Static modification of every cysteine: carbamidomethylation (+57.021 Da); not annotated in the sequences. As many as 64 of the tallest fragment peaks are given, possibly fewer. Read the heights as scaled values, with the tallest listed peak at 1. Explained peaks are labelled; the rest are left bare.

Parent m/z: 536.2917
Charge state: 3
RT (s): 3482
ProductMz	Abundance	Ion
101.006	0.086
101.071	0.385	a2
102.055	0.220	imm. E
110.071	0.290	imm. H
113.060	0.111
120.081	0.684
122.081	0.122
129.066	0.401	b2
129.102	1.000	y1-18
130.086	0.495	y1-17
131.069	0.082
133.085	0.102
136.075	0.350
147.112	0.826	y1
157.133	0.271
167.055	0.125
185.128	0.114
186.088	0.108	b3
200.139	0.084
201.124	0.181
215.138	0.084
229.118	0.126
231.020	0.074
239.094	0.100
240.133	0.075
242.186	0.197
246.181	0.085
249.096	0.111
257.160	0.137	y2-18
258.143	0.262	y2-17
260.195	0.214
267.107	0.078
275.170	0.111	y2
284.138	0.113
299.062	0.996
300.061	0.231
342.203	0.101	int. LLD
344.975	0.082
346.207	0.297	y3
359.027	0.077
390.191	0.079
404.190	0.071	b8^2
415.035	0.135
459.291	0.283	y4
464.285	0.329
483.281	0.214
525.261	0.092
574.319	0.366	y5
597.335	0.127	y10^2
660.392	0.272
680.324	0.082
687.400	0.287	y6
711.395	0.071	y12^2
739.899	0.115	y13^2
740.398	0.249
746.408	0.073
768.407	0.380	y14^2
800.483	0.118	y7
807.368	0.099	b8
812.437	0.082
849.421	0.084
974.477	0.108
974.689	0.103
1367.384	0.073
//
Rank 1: AGGVEHQQLLDLAQK 99%
Precursor error: +3.6 ppm
Matched intensity: 49%
Bond coverage: 11 of 14
Species: Homo sapiens
Precursor neutral mass: 1605.853 Da
Order not fixed by the main ion series: V4-E5, H6-Q8

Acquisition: Sample species: Homo sapiens. Sample details: method: Q Exactive, LC-MS/MS. Fragmentation technique: HCD.